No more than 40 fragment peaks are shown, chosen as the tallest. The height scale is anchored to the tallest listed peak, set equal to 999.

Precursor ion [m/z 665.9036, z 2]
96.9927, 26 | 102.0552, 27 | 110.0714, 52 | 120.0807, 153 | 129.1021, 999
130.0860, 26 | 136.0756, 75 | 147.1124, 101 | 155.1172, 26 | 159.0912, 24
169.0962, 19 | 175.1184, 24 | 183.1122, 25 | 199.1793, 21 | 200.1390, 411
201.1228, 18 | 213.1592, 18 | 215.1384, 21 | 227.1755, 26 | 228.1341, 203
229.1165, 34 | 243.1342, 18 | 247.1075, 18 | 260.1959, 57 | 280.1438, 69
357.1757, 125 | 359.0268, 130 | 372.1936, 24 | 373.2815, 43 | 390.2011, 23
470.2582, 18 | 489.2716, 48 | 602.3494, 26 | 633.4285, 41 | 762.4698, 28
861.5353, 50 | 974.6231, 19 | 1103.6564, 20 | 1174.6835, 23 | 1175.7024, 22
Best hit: [Carbamidomethyl]-VAELVEFLLLK (medium)
Neutral mass: 1329.793 Da
Ion assignments: Imm-E = 102.0552 | Imm-F = 120.0807 | a1 = 129.1021 | y1-NH3 = 130.0860 | y1 = 147.1124 | internal-LL-CO = 199.1793 | a2 = 200.1390 | internal-VE-CO = 201.1228 | internal-LV = 213.1592 | internal-EL-CO = 215.1384 | internal-LL = 227.1755 | b2 = 228.1341 | internal-VE = 229.1165 | internal-EL = 243.1342 | y2 = 260.1959 | b3 = 357.1757 | y3 = 373.2815 | internal-EFL = 390.2011 | b4 = 470.2582 | internal-LVEF = 489.2716 | y5 = 633.4285 | y6 = 762.4698 | y7 = 861.5353 | y8 = 974.6231 | y9 = 1103.6564 | y10 = 1174.6835

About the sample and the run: Material from Homo sapiens was analysed. Experimental condition: strain: UM-UC-3; material: cultured cells; genotype: HDAC5 overexpression (lentiviral); health: urothelial carcinoma; medium: DMEM GlutaMAX with 10% fetal calf serum. Proteins were digested with trypsin. MS2 spectra: HCD, acquired on Q Exactive.